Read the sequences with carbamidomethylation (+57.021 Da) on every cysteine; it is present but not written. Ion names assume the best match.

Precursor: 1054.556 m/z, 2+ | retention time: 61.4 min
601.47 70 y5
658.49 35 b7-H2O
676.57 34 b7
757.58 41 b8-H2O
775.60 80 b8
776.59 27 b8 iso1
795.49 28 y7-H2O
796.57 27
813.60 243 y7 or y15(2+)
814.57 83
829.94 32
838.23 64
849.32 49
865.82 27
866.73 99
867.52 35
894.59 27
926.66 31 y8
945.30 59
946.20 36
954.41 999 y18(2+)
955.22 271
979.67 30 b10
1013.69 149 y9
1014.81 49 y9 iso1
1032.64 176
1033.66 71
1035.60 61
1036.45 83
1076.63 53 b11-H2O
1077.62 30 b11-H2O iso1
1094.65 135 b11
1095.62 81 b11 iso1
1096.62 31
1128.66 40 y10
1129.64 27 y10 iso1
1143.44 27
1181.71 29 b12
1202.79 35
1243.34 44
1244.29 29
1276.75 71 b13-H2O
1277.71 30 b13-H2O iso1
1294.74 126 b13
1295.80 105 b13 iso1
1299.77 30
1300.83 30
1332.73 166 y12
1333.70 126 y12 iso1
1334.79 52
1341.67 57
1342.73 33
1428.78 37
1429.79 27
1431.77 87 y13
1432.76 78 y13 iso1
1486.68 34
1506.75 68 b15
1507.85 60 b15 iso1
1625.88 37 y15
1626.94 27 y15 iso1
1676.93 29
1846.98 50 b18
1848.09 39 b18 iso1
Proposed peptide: TVPLAGHVGFDSLPDQLVNK with an M+1 precursor, probability 0.85
Modifications: none | Backbone bonds with an ion: 10 of 19 | Protein: Septin-6 (Septin6, Q9R1T4) | Species: Mus musculus | Observed mass: 2107.097 Da (M+1 peak) | Order not shown by the fragments: T1-V2, P3-A5, G6-H7, G9-F10, P14-D15, Q16-V18, N19-K20

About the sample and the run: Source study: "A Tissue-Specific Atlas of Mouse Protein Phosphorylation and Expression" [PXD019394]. Sample source (organism): Mus musculus. The sample: run type: fraction series; material: brain; extract: whole proteome, in-gel tryptic digest; fraction: 8. Peptides were generated by digestion with trypsin. Run on LTQ Orbitrap, fragmented with CID. Fragments were measured at unit resolution, so match them within 0.5 m/z.